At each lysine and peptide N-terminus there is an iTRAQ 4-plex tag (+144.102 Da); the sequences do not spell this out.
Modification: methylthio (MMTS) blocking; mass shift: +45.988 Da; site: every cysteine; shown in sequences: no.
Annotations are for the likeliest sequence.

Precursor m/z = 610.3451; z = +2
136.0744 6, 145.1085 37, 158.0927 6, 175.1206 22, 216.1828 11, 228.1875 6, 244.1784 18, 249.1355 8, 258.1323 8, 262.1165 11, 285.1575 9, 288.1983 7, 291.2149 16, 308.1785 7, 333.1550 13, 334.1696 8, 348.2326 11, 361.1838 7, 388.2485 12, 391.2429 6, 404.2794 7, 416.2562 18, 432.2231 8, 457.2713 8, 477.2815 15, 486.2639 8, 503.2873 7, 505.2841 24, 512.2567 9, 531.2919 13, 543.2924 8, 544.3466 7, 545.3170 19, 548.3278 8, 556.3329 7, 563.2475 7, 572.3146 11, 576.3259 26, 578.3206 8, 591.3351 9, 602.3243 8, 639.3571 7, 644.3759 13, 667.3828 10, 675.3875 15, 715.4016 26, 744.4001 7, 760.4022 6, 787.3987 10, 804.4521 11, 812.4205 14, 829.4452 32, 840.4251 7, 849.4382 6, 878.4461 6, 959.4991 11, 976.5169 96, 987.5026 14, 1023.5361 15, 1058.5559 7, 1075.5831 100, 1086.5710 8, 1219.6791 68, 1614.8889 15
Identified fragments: tag ion 145.1085, y1-17 158.0927, y1 175.1206, a1 216.1828, b1 244.1784, y2 288.1983, int. FNA 333.1550, b2 391.2429, y3 416.2562, int. FNAV 432.2231, a3 477.2815, b3 505.2841, a4 548.3278, b4 576.3259, y5 644.3759, b5 675.3875, y6 715.4016, b6-17 787.3987, b6 804.4521, y7-17 812.4205, y7 829.4452, y8-17 959.4991, y8 976.5169, precursor 1219.6791
What it could be:
1. VFNAVEQLR (secure)
Elemental formula: C52[13C]3H90N15[15N]O15 | Calculated mass: 1218.6843 Da | Error: -7.1 ppm | Bond coverage: 8 of 8 | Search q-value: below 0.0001 | Source protein: Phosphoenolpyruvate carboxylase (ppc, A0A2W1K3S2) | Location: 34-42 | Precursor neutral mass: 1218.676 Da | Order not fixed by the main ion series: none

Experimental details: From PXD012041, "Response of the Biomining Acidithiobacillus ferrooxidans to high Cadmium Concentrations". The biological material was derived from Acidithiobacillus ferrooxidans ATCC 53993. The sample: strain: ATCC 53993; material: cells; itraq mix: control (114), adapted to 100 mM CdSO4 (115), 60 min shock in 75 mM CdSO4 (116). The proteins were cleaved with trypsin. Instrument | TripleTOF 5600.